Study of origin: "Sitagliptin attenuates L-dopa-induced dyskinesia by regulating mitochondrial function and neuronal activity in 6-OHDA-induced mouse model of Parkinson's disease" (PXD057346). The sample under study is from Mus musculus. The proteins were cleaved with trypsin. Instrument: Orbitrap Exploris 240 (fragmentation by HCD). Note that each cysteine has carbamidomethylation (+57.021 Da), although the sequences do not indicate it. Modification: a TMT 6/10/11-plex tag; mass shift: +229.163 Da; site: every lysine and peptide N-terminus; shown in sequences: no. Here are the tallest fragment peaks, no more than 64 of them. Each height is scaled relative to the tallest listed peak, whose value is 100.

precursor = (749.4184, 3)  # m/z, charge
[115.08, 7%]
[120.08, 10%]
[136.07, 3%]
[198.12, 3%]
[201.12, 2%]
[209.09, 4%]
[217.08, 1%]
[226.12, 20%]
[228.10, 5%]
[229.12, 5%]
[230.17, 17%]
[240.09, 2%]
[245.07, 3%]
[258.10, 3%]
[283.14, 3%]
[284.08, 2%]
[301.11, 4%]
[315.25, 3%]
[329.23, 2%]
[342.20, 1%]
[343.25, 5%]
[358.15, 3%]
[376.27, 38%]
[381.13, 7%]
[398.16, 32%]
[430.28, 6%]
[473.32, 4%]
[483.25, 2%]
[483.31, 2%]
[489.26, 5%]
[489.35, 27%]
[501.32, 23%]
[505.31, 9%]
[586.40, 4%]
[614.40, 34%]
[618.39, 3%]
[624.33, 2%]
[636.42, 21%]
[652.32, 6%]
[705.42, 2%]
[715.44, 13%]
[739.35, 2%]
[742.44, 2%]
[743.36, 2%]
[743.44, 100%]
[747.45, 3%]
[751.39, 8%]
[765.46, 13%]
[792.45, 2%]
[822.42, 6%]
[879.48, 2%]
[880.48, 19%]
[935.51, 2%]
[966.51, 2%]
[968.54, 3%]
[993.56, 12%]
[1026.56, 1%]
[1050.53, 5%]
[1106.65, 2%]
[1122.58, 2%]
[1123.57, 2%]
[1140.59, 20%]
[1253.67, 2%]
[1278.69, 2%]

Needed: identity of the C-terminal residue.
Lysine, i.e. K.

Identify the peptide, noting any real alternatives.
ISALEPQGDILDEFLK (confidence 99%)

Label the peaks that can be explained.
743.44 = b_5 | 376.27 = y_1 | 614.40 = b_4 | 398.16 = PQGD internal | 489.35 = y_2 | 501.32 = b_3 | 636.42 = y_3 | 1140.59 = b_9 | 226.12 = PQ internal | 880.48 = y_5 | 230.17 = whole tag | 715.44 = a_5 | 765.46 = y_4 | 993.56 = y_6 | 120.08 = immonium F | 430.28 = b_2 | 229.12 = DI internal | 343.25 = b_1 | 586.40 = a_4 | 473.32 = a_3 | 301.11 = QGD internal | 968.54 = b_7 | 245.07 = DE internal | 283.14 = PQG internal | 198.12 = PQ-28 internal | 358.15 = LDE internal | 315.25 = a_1 | 747.45 = y_4-18 | 201.12 = DI-28 internal | 1253.67 = b_10 | 1106.65 = y_7 | 624.33 = PQGDIL internal | 1278.69 = y_9 | 483.31 = b_3-18 | 1123.57 = b_9-17 | 1122.58 = b_9-18 | 217.08 = DE-28 internal | 342.20 = DIL internal

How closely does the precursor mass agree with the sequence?
Using the theoretical m/z of 749.4277, one obtains an error of -12.4 ppm.

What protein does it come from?
Katanin-interacting protein (Katnip, Q8C753), residues 910 to 925.

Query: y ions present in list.
y1, y2, y3, y4, y5, y6, y7 and y9.